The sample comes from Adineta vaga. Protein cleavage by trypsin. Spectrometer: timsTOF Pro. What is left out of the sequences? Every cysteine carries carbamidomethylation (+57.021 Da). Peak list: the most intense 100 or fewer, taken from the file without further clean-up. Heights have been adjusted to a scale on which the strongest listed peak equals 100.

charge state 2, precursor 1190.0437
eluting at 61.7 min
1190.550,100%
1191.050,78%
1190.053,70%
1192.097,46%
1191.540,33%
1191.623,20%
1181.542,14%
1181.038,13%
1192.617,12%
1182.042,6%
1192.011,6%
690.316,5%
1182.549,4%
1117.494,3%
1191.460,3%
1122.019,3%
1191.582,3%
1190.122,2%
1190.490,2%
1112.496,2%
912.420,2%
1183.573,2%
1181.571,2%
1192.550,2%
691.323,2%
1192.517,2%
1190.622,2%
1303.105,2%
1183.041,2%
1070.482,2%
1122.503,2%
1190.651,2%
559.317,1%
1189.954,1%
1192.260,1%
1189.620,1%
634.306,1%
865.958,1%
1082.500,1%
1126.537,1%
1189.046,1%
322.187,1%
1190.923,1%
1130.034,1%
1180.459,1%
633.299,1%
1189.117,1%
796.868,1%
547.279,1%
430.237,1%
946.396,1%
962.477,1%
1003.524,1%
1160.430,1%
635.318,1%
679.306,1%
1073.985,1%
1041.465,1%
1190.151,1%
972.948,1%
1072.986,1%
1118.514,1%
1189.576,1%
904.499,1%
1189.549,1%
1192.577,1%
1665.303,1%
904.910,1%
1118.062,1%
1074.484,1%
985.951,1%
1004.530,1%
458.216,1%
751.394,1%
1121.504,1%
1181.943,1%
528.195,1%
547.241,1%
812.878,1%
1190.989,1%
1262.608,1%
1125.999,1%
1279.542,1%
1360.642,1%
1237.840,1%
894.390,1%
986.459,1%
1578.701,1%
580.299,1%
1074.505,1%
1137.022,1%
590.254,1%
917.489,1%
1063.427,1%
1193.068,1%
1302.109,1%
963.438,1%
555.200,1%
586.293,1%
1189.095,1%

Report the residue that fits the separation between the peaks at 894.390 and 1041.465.
The difference is 147.075, which corresponds to phenylalanine (F), residue mass 147.068.

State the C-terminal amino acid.
Lysine, symbol K.

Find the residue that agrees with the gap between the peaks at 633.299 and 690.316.
Observed 57.017, residue mass 57.021, matched to glycine (G).

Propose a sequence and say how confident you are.
* HPVHYEMFGYDSLIGSHFDK - almost certain

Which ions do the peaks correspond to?
y5 = 633.299; b5 = 634.306; y6 = 690.316; y6 13C = 691.323; b7 = 894.390; y16-NH3++ = 946.396; b17++ = 985.951; b17++ 13C = 986.459; y9 = 1003.524; y9 13C = 1004.530; b8 = 1041.465; y18++ = 1072.986; y19-H2O++ = 1112.496; y19++ = 1121.504; prec-H2O++ = 1181.038; prec-H2O++ 13C = 1181.542; prec-H2O++ 13C2 = 1182.042; prec-H2O++ 13C3 = 1182.549